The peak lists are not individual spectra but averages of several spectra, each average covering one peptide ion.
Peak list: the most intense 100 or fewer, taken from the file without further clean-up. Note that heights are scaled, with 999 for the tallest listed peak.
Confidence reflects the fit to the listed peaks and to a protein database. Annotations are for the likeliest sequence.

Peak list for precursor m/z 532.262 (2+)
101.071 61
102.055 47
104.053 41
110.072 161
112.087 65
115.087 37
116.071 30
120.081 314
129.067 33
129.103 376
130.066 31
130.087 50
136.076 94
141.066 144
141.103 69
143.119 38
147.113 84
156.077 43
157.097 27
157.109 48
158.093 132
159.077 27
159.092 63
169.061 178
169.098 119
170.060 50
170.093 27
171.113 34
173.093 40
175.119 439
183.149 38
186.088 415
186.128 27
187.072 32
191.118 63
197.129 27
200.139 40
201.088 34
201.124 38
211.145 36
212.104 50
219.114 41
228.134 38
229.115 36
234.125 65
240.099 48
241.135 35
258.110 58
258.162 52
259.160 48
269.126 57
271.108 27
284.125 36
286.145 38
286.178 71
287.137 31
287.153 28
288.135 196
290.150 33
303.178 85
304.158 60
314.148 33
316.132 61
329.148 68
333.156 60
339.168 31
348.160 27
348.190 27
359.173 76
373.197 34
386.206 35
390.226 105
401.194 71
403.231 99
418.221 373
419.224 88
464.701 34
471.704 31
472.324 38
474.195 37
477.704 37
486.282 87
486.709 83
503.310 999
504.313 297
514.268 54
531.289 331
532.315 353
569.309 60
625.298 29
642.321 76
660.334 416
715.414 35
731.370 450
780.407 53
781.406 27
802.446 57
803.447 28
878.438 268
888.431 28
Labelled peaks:
175.12	y1
403.23	y3
660.33	y5
731.37	y6
878.44	y7
186.09	b2
333.16	b3
157.11	y1-H2O
287.14	y2-NH3
386.21	y3-NH3
514.27	y4-NH3
642.32	y5-H2O
169.06	b2-NH3
316.13	b3-NH3
158.09	a2
329.15	internal AEQ
348.16	internal FAE
101.07	immonium Q
102.06	immonium E
112.09	immonium R-NH3
120.08	immonium F
Peptide call: ANFAEQVER 99%
Mods: none
Calculated monoisotopic mass: 1062.5094 Da
Share of listed intensity explained: 34%
Bond coverage: 5 of 8
Protein: Biotin carboxylase (accC, P24182)
Residues: 89-97
Organism: Escherichia coli
Stretches of unproven order: A1-N2, E5-Q6, V7-E8

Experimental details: Derived from Escherichia coli. Fragment ions were generated by HCD.